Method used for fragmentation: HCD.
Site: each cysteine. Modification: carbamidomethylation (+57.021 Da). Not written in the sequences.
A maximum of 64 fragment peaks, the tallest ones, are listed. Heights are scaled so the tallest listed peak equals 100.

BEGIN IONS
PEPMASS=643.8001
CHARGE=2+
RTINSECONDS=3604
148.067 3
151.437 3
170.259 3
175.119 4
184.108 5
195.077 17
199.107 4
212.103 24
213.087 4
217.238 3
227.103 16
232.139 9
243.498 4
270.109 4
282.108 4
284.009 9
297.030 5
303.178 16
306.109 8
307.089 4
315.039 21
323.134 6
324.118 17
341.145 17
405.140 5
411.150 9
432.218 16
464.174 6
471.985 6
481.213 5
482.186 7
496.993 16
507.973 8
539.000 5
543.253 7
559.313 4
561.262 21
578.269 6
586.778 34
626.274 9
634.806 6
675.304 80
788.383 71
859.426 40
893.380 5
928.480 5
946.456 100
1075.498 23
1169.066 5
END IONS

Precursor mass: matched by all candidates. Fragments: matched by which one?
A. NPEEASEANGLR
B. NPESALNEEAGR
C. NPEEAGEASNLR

Option B.

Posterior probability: 99%
What each peak is: 175.119 (y1), 184.108 (a2), 195.077 (b2-NH3), 199.107 (int PE-CO), 212.103 (b2), 227.103 (int PE), 232.139 (y2), 303.178 (y3), 323.134 (b3-H2O), 324.118 (b3-NH3), 341.145 (b3), 411.150 (b4-NH3), 432.218 (y4), 482.186 (b5-NH3), 543.253 (y5-H2O), 561.262 (y5), 578.269 (y11-NH3++), 586.778 (y11++), 675.304 (y6), 788.383 (y7), 859.426 (y8), 946.456 (y9), 1075.498 (y10)